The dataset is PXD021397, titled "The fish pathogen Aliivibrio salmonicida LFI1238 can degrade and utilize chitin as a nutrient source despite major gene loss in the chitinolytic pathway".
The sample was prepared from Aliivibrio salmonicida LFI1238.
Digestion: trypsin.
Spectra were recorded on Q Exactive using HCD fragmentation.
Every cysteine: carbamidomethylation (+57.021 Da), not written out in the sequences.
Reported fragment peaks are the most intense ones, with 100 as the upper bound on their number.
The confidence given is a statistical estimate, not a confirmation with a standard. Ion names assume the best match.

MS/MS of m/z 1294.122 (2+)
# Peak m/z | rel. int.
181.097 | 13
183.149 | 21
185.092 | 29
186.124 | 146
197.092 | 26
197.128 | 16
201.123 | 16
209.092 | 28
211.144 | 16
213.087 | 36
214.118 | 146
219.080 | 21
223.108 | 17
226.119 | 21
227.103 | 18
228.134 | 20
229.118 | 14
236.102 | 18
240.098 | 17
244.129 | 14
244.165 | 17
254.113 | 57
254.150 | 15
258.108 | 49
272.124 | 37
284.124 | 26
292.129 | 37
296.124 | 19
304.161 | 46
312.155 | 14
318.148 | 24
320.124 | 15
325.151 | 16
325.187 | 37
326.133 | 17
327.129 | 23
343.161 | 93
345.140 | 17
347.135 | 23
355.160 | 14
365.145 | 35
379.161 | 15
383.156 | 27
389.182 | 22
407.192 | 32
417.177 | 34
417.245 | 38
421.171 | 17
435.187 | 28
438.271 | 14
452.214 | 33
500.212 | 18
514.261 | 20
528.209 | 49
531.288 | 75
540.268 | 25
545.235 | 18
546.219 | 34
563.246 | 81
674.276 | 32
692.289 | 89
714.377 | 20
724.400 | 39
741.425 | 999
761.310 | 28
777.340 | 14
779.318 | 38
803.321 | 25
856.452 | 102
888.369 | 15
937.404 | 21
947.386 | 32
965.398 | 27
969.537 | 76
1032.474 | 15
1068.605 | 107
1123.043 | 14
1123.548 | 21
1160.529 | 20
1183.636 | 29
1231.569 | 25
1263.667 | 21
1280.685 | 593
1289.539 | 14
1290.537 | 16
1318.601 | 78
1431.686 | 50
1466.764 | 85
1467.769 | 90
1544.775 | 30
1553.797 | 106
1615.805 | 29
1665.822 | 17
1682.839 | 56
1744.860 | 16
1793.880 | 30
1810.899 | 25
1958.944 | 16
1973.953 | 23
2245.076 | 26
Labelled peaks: 304.161 [y2 +ER]; 417.245 [y3 +L]; 531.288 [y4 +N]; 741.425 [y6 +PI]; 856.452 [y7 +D]; 969.537 [y8 +L]; 1068.605 [y9 +V]; 1183.636 [y10 +D]; 1280.685 [y11 +P]; 1466.764 [y12 +W]; 1553.797 [y13 +S]; 1682.839 [y14 +E]; 1810.899 [y15 +Q]; 1973.953 [y16 +Y]; 2245.076 [y19 +PSS]; 1123.043 [y19^2]; 214.118 [b2 +NV]; 343.161 [b3 +E]; 777.340 [b7]; 514.261 [y4-NH3]; 724.400 [y6-NH3]; 1263.667 [y11-NH3]; 1665.822 [y14-NH3]; 1793.880 [y15-NH3]; 197.092 [b2-NH3]; 325.151 [b3-H2O]; 326.133 [b3-NH3]; 888.369 [b8-NH3]; 1289.539 [b11-H2O]; 1290.537 [b11-NH3]; 186.124 [a2]; 183.149 [internal PI-CO]; 185.092 [internal PS]; 201.123 [internal VE-CO]; 209.092 [internal EP-H2O]; 211.144 [internal PI]; 213.087 [internal PD]; 227.103 [internal EP]; 228.134 [internal IN]; 229.118 [internal VE]; 240.098 [internal QE-H2O]; 254.113 [internal PSS-H2O]; 258.108 [internal QE]; 272.124 [internal PSS]; 292.129 [internal YQ]; 312.155 [internal PDV]; 325.187 [internal PIN]; 327.129 [internal QES-H2O]; 345.140 [internal QES]; 379.161 [internal SYQ]; 421.171 [internal YQE]; 435.187 [internal PSSY]; 438.271 [internal PINL]; 500.212 [internal ESWP]; 540.268 [internal PDVLD]; 563.246 [internal PSSYQ]; 692.289 [internal PSSYQE]; 1123.548 [y19^2 isotope]; 1467.769 [y12 isotope]
Shortlist:
1. NVEPSSYQESWPDVLDPINLER	almost certain
Modified residues: none | Calculated monoisotopic mass: 2586.2238 Da | Explained intensity: 79% | Bonds covered: 16 of 21 | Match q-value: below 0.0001 | Protein match: Peptidoglycan-binding protein CsiV (VSAL_II0697, B6ERW7) | Residues: 31-52 | Protein's organism: Aliivibrio salmonicida | Order not shown by the fragments: N1-V2, P4-S6, P17-I18, E21-R22